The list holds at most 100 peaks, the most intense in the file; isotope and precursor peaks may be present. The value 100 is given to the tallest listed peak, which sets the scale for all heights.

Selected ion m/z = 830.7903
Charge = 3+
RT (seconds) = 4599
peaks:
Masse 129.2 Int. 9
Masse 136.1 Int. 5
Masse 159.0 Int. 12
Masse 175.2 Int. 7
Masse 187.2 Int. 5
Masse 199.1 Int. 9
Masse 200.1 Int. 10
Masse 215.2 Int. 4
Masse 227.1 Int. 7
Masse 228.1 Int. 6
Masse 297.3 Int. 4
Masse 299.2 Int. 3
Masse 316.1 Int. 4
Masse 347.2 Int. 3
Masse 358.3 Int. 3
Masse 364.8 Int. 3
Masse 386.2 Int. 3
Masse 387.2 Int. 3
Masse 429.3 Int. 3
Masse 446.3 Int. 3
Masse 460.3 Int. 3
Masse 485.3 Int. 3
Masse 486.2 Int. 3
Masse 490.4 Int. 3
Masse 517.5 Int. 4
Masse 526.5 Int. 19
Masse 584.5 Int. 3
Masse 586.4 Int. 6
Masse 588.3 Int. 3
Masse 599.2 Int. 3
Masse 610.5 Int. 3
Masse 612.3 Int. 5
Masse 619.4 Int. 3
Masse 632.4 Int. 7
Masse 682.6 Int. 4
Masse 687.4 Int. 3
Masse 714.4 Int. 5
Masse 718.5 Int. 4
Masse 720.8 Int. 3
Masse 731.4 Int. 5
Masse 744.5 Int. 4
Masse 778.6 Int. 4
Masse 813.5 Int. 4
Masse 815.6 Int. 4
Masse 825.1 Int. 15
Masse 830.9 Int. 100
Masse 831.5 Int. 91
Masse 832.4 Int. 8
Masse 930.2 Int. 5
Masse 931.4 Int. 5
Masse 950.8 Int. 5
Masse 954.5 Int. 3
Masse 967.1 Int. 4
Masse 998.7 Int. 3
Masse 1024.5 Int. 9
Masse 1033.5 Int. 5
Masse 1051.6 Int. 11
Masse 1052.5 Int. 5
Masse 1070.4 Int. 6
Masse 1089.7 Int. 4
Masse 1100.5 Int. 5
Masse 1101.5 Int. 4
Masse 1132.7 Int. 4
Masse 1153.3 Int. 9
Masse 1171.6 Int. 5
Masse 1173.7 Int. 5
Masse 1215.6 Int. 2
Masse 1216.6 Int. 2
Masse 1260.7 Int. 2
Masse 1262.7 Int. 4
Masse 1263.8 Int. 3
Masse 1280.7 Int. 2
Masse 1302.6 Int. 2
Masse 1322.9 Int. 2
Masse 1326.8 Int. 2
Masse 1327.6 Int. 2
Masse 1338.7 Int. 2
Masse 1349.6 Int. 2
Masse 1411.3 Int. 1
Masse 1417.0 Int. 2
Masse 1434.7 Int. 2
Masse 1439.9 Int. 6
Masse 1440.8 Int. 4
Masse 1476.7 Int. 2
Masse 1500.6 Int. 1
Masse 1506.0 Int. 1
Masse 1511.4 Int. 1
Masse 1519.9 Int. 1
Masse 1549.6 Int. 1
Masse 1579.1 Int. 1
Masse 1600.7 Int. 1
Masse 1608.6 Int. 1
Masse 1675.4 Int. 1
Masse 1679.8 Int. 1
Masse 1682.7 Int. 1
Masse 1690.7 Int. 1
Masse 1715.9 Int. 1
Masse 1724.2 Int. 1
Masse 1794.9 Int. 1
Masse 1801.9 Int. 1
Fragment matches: y1 +R (175.2) | y6 2+ (364.8) | y8 +PE (954.5) | y9 +P (1051.6) | y9 2+ (526.5) | y12 +SAL (1322.9) | y13 2+ +L (718.5) | y16 3+ +RNQ (612.3) | b3 +ELW (429.3) | b6 +LDR (813.5) | b11 (1326.8) | b12 +L (1439.9) | b12 2+ (720.8) | b17 2+ (967.1) | b18 2+ +N (1024.5) | b10-H2O 2+ (619.4) | b13-NH3 (1519.9) | parent-H2O 3+ (825.1) | immonium W (159.0) | y9 M+1 (1052.5) | b11 M+1 (1327.6) | b12 M+1 (1440.8)
Match: ELWLDRNQLSALPPELGNLRR [98%]
Mods: none
Monoisotopic mass: 2489.3503 Da
Mass error: -0.5 ppm
Backbone bonds with an ion: 12 of 20
Protein: Protein scribble homolog (SCRIB, Q14160)
Precursor neutral mass: 2489.349 Da
Stretches of unproven order: E1-W3, L4-D5, N7-Q8, S10-A11, P14-E15, L16-G17, L19-R20

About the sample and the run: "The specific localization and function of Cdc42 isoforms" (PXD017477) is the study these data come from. Sample source (organism): Homo sapiens. Conditions of this sample: strain: HEK; material: cell lysate; extract: GFP-Trap immunoprecipitation, on-bead trypsin/LysC digest; time: 2 days after transfection. Cleavage enzyme: trypsin. Instrument: Orbitrap Fusion, HCD. Low-resolution MS/MS; allow 0.5 m/z on fragment masses.